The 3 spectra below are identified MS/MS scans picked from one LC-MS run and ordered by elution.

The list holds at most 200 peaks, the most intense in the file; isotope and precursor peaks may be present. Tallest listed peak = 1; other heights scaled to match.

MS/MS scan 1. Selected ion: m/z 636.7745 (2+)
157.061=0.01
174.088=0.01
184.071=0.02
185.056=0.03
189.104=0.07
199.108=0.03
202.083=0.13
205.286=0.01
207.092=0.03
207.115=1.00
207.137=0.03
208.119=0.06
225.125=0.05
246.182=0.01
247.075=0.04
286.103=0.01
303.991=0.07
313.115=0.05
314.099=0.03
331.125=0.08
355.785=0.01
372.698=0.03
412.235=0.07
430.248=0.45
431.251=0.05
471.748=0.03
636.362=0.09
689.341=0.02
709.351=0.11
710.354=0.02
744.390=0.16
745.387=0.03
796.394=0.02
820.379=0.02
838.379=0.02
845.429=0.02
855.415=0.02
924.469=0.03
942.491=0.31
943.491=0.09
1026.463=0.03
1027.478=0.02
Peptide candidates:
- MDSTEPSYSQK	90%
Intensity explained: 7%; Observed mass: 1271.534 Da
Peak labels: 709.351 y6, 838.379 y7, 1026.463 y9, 247.075 b2, 820.379 y7-H2O, 710.354 y6 isotope

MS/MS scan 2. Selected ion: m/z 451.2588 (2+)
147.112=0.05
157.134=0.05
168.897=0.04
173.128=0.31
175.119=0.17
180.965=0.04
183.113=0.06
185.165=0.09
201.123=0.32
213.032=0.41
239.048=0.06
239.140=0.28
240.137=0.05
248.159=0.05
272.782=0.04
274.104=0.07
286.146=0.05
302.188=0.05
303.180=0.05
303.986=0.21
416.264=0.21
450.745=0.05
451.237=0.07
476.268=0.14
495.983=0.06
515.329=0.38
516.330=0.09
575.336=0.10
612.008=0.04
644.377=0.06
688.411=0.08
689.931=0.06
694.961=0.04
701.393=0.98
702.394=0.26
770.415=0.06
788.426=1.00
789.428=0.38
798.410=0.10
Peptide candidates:
- LSGEVLQR	99%
Intensity explained: 67%; Observed mass: 900.503 Da
Peak labels: 175.119 y1, 303.180 y2, 416.264 y3, 515.329 y4, 644.377 y5, 701.393 y6, 788.426 y7, 201.123 b2, 770.415 y7-H2O, 183.113 b2-H2O, 240.137 b3-H2O, 173.128 a2, 274.104 int SGE, 516.330 y4 isotope, 702.394 y6 isotope, 789.428 y7 isotope

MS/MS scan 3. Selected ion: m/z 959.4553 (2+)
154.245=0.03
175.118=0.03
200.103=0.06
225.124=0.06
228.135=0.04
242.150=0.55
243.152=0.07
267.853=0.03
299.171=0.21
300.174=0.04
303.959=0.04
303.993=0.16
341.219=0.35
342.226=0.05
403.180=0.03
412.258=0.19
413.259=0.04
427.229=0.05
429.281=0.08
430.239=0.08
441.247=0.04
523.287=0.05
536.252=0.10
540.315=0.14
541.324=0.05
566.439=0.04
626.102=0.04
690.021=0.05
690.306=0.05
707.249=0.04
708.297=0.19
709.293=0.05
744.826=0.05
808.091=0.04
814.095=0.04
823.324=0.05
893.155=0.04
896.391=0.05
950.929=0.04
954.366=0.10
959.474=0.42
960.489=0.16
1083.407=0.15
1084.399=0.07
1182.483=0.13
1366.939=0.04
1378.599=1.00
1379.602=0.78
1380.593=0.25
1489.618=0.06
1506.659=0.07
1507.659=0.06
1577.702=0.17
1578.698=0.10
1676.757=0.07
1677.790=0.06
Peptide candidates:
- IQVAQPVVEMDGDEMTR	99%
Intensity explained: 72%; Observed mass: 1916.896 Da
Peak labels: 175.118 y1, 536.252 y4, 708.297 y6, 823.324 y7, 954.366 y8, 1083.407 y9, 1182.483 y10, 1378.599 y12, 1506.659 y13, 1577.702 y14, 1676.757 y15, 242.150 b2, 341.219 b3, 412.258 b4, 540.315 b5, 1489.618 y13-NH3, 744.826 y13-H2O²⁺, 225.124 b2-NH3, 523.287 b5-NH3, 950.929 parent-NH3²⁺, 200.103 int AQ, 228.135 int QV, 299.171 int QVA, 427.229 int QVAQ, 243.152 b2 isotope, 300.174 int QVA isotope, 413.259 b4 isotope, 541.324 b5 isotope, 1379.602 y12 isotope, 1507.659 y13 isotope, 1578.698 y14 isotope

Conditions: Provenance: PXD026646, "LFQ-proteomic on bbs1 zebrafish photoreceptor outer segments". Sample organism: Danio rerio. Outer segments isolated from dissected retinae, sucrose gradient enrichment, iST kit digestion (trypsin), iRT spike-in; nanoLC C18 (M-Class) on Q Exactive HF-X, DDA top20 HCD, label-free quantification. Experimental condition: material: photoreceptor outer segments (retina); genotype: bbs1 knockout; time: adult, 5 months; extract: sucrose gradient enriched outer segments. Proteolysis was carried out with trypsin. Fragmentation used: HCD.